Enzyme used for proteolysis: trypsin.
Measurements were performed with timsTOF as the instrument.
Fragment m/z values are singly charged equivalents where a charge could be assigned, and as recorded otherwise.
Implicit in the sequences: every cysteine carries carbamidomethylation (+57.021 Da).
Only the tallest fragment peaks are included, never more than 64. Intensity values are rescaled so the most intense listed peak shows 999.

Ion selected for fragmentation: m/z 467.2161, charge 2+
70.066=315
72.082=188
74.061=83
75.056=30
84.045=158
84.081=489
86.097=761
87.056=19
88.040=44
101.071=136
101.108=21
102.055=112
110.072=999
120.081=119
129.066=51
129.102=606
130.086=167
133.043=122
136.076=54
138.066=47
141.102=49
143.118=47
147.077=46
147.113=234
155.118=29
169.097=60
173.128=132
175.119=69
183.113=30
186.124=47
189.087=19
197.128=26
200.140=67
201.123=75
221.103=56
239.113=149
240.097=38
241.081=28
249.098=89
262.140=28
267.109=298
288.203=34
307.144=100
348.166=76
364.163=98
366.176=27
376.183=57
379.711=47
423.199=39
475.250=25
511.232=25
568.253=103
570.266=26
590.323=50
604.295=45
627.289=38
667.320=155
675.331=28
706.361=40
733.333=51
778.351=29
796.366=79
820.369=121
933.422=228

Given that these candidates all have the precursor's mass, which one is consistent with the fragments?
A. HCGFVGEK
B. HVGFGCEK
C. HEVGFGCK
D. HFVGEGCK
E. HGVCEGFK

Option C. A count of matched b and y ions gives 2 for A, 2 for B, 12 for C, 6 for D and 2 for E.

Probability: 0.99
Ions assigned: {"y1": 147.113, "y2": 307.144, "y3": 364.163, "y4": 511.232, "y5": 568.253, "y6": 667.320, "y7": 796.366, "b2": 267.109, "b3": 366.176, "b4": 423.199, "b5": 570.266, "b6": 627.289, "y1-H2O": 129.102, "y1-NH3": 130.086, "y7-H2O": 778.351, "b2-H2O": 249.098, "b3-H2O": 348.166, "a2": 239.113, "parent": 933.422, "imm. V": 72.082, "imm. E-H2O": 84.045, "imm. K-NH3": 84.081, "imm. K": 101.108, "imm. E": 102.055, "imm. H": 110.072, "imm. F": 120.081, "imm. C(cam)": 133.043}